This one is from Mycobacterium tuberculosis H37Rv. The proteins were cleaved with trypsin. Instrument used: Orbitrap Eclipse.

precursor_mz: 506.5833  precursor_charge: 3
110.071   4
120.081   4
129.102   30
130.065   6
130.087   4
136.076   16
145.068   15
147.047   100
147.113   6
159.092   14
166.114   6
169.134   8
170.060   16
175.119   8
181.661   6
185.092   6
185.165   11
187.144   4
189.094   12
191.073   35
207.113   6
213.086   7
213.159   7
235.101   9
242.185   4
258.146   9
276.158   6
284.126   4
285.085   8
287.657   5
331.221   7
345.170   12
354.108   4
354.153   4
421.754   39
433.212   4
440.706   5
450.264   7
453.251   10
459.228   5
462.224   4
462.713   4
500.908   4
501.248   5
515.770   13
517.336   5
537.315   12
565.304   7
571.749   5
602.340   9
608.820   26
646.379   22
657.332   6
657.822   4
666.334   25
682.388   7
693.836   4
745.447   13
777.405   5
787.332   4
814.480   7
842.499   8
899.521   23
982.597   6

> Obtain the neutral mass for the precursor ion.
That works out to 1516.728 Da: (m/z − 1.00728) × 3.

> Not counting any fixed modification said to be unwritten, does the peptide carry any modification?
No modifications to list.

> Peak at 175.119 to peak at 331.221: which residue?
The interval measures 156.102 and matches arginine (R), residue mass 156.101.

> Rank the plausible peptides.
WDSVLLDDQDRR
Probability: 99%

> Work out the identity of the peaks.
m/z 159.092: imm. W
m/z 166.114: y2^2+
m/z 175.119: y1
m/z 287.657: y4^2+
m/z 331.221: y2
m/z 345.170: y5^2+
m/z 459.228: y7^2+
m/z 500.908: p-NH3^3+
m/z 515.770: y8^2+
m/z 565.304: y9^2+
m/z 608.820: y10^2+
m/z 657.332: y11-H2O^2+
m/z 657.822: y11-NH3^2+
m/z 666.334: y11^2+
m/z 787.332: y6-NH3

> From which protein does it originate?
dTDP-4-dehydrorhamnose 3,5-epimerase (rmlC, P9WH11), residues 98 to 109.

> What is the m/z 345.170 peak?
m/z 345.170 is y5^2+: the last 5 residues (DQDRR), charge 2+.